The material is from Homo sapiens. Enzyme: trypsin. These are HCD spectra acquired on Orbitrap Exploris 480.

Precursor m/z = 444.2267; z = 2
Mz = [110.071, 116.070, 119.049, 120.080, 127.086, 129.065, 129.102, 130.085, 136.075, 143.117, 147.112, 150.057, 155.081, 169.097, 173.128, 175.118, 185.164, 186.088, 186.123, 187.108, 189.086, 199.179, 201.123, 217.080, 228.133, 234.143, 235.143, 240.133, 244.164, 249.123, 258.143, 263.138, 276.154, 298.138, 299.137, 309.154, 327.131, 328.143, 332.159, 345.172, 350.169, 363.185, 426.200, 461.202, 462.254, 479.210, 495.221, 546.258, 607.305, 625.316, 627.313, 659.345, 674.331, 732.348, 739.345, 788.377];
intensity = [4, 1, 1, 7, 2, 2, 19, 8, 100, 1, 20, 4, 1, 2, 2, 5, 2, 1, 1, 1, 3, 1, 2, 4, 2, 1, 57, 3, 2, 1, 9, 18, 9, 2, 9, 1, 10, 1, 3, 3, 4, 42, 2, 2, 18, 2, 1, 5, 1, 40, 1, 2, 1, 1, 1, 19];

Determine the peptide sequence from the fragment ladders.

Neutral precursor mass: 886.439 Da, from m/z 444.2267 at charge 2+.

y ions read from the C-terminal end; the starting point is water plus a proton (19.018):
y1 147.112: +128.094 = K
y2 276.154: +129.042 = E
y3 363.185: +87.031 = S
y4 462.254: +99.069 = V
y5 625.316: +163.062 = Y
y6 788.377: +163.061 = Y
Difference between MH+ and the last y ion: 99.07 = V

From the N-terminus, the b series, with one proton (1.007) as its origin:
b2 263.138: +262.131 = a gap consistent with V + Y
b3 426.200: +163.062 = Y

The matched sequence, VYYVSEK, has a theoretical mass of 886.444 Da.

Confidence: 99%
Matched peaks:
136.075 → imm(Y)
235.143 → a2
363.185 → y3
625.316 → y5
147.112 → y1
129.102 → y1-H2O
788.377 → y6
263.138 → b2
462.254 → y4
327.131 → int YY
276.154 → y2
258.143 → y2-H2O
299.137 → int YY-CO
130.085 → y1-NH3
350.169 → int YVS
217.080 → int SE
332.159 → int YVS-H2O
345.172 → y3-H2O
189.086 → int SE-CO
426.200 → b3
479.210 → int YVSE
169.097 → int VS-H2O
607.305 → y5-H2O
187.108 → int VS